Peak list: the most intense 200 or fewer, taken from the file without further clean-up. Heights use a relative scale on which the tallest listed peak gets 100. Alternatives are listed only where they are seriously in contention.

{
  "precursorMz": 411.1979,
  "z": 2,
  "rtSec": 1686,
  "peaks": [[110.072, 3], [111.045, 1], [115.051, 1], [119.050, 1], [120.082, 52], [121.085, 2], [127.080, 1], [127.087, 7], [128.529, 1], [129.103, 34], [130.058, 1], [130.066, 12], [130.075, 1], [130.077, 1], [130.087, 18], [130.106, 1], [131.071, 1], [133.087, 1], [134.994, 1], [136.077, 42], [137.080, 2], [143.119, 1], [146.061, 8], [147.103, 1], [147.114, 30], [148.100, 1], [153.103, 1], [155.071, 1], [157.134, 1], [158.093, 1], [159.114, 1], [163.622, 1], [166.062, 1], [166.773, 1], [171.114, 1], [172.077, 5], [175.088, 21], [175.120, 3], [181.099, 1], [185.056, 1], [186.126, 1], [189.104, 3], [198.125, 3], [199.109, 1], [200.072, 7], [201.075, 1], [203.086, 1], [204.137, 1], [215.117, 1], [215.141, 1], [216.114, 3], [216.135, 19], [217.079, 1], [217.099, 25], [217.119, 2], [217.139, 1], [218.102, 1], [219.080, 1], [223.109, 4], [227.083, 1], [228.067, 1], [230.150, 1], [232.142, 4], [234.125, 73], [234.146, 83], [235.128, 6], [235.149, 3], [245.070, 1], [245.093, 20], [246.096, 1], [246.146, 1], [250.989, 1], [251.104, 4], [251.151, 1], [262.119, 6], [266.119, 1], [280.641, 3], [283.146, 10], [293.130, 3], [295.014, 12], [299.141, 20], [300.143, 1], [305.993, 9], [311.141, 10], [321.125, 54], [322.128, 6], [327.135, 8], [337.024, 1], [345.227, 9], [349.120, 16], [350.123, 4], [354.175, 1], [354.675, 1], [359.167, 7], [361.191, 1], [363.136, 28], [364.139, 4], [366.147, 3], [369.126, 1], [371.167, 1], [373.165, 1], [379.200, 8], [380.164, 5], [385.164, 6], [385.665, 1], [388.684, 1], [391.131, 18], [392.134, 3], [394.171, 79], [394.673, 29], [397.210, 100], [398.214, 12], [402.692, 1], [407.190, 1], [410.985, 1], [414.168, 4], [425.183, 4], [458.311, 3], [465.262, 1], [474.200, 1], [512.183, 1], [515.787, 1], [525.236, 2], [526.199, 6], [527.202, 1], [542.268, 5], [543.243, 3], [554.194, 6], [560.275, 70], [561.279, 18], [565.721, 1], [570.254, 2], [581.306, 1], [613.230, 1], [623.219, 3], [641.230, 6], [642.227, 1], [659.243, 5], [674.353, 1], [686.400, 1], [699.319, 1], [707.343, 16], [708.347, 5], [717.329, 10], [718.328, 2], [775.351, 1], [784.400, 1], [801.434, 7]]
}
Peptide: NFYYSK
How sure: 98%
Mods: none
Calculated mass: 820.3756 Da
Matched intensity: 57%
Source protein: Small ribosomal subunit protein mS39 (PTCD3, Q96EY7)
Protein positions: 455-460
Protein's organism: Homo sapiens
Residues whose order the peaks leave open: none
Peak labels: 120.08 immonium F, 121.09 immonium F isotope, 129.10 y1-H2O+, 130.09 y1-NH3+, 136.08 immonium Y, 137.08 immonium Y isotope, 147.11 y1+, 216.14 y2-H2O+, 223.11 YS-CO internal, 234.13 a2+, 234.15 y2+, 235.13 a2+ isotope, 235.15 y2+ isotope, 245.09 b2-NH3+, 246.10 b2-NH3+ isotope, 251.10 YS internal, 262.12 b2+, 280.64 y4++, 283.15 FY-CO internal, 299.14 YY-CO internal, 300.14 YY-CO internal isotope, 311.14 FY internal, 327.14 YY internal, 354.18 y5++, 354.68 y5++ isotope, 379.20 y3-H2O+, 397.21 y3+, 398.21 y3+ isotope, 414.17 YYS internal, 425.18 b3+, 542.27 y4-H2O+, 543.24 y4-NH3+, 560.28 y4+, 561.28 y4+ isotope, 707.34 y5+, 708.35 y5+ isotope

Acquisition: The sample originates from Homo sapiens. The peptides come from proteins digested with trypsin. The data were collected using HCD fragmentation.